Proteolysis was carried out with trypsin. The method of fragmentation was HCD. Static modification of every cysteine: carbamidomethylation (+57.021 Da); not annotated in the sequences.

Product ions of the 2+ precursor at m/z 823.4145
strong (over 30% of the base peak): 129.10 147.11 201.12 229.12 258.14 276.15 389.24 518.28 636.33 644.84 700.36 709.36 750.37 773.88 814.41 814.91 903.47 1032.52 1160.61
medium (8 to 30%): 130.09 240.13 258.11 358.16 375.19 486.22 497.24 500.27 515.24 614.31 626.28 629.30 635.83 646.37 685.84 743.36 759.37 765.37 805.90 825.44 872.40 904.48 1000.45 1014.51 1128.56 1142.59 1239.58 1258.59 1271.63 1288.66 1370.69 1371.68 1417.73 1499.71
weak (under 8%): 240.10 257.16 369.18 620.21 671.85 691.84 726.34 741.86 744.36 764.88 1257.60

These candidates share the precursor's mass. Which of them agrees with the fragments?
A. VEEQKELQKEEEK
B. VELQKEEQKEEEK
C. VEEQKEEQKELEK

C. Ion types: b and y; matched: 19 for A, 10 for B and 27 for C.

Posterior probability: 0.99
Peaks accounted for:
* 129.10 = y1-H2O+
* 130.09 = y1-NH3+
* 147.11 = y1+
* 201.12 = a2+
* 229.12 = b2+
* 240.10 = int. EQ-H2O
* 257.16 = int. QK
* 258.11 = int. EQ
* 258.14 = y2-H2O+
* 276.15 = y2+
* 358.16 = b3+
* 389.24 = y3+
* 486.22 = b4+
* 500.27 = y4-H2O+
* 515.24 = int. EEQK
* 518.28 = y4+
* 614.31 = b5+
* 629.30 = b10++
* 635.83 = y10-H2O++
* 636.33 = y10-NH3++
* 644.84 = y10++
* 646.37 = y5+
* 685.84 = b11++
* 700.36 = y11-H2O++
* 709.36 = y11++
* 726.34 = b6-NH3+
* 741.86 = b12-NH3++
* 743.36 = b6+
* 750.37 = b12++
* 764.88 = y12-H2O++
* 765.37 = y12-NH3++
* 773.88 = y12++
* 814.41 = p-H2O++
* 814.91 = p-NH3++
* 872.40 = b7+
* 903.47 = y7+
* 1000.45 = b8+
* 1014.51 = y8-H2O+
* 1032.52 = y8+
* 1128.56 = b9+
* 1142.59 = y9-H2O+
* 1160.61 = y9+
* 1239.58 = b10-H2O+
* 1257.60 = b10+
* 1271.63 = y10-NH3+
* 1288.66 = y10+
* 1370.69 = b11+
* 1371.68 = b11+ 13C
* 1417.73 = y11+
* 1499.71 = b12+